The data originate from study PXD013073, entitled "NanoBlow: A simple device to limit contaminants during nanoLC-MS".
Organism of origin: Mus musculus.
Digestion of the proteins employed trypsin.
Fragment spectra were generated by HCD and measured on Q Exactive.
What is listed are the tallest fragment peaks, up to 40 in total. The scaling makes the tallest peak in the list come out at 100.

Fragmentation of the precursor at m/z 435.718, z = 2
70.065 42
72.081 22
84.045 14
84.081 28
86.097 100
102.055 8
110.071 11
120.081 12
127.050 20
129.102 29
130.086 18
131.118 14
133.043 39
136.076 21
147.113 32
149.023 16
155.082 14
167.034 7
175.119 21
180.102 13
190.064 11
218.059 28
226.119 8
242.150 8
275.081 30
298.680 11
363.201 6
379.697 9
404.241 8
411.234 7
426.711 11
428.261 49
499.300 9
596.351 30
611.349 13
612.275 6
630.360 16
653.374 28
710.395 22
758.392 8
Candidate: C(+57.02)GGPAPGVR
Confidence: firm
Molecular formula: C35H59N13O11S; Share of listed intensity explained: 48%; Cleavages seen: 6 of 8; Taxon: Mus musculus; Observed mass: 869.421 Da; Order not fixed by the main ion series: P6-V8
Peak identities:
70.065 → imm P
72.081 → imm V
133.043 → a1
155.082 → int(GP)
175.119 → y1
190.064 → a2
218.059 → b2
226.119 → int(GPA)
275.081 → b3
298.680 → y6^2
411.234 → y4-NH3
426.711 → prec-H2O^2
428.261 → y4
499.300 → y5
596.351 → y6
653.374 → y7
710.395 → y8